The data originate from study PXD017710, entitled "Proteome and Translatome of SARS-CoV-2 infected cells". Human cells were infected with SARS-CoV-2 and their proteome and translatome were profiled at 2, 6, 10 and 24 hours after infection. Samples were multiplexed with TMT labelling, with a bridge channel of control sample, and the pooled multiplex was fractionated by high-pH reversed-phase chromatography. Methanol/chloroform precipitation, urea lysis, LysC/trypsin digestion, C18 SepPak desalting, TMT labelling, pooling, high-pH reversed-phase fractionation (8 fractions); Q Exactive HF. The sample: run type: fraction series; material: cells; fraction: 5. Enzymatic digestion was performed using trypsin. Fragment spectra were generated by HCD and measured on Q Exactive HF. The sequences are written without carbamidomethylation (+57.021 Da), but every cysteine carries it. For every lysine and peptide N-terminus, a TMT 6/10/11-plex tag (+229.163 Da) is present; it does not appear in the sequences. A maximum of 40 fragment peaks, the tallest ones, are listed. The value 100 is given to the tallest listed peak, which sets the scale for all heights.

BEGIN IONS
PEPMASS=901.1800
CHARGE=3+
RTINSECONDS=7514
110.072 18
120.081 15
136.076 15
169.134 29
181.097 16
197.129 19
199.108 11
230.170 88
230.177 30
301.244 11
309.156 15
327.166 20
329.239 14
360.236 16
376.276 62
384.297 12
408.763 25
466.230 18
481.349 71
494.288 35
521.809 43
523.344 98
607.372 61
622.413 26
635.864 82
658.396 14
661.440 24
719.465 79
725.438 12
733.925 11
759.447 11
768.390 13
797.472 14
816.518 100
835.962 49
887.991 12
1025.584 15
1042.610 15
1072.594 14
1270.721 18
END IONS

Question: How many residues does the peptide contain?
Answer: The peptide is 20 residues long.

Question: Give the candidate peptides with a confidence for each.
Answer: VSLERLDLDLTADSQPPVFK 99%

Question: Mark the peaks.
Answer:
- 120.08: imm F
- 169.13: PV-CO internal
- 197.13: PV internal
- 230.17: whole tag
- 301.24: a1
- 329.24: b1
- 360.24: y4^2+
- 376.28: y1
- 408.76: y5^2+
- 521.81: b7^2+
- 523.34: y2
- 622.41: y3
- 635.86: b9^2+
- 658.40: b4
- 719.47: y4
- 733.93: b11-H2O^2+
- 797.47: b5-NH3
- 816.52: y5
- 835.96: b13^2+
- 1025.58: b7-NH3
- 1042.61: b7
- 1270.72: b9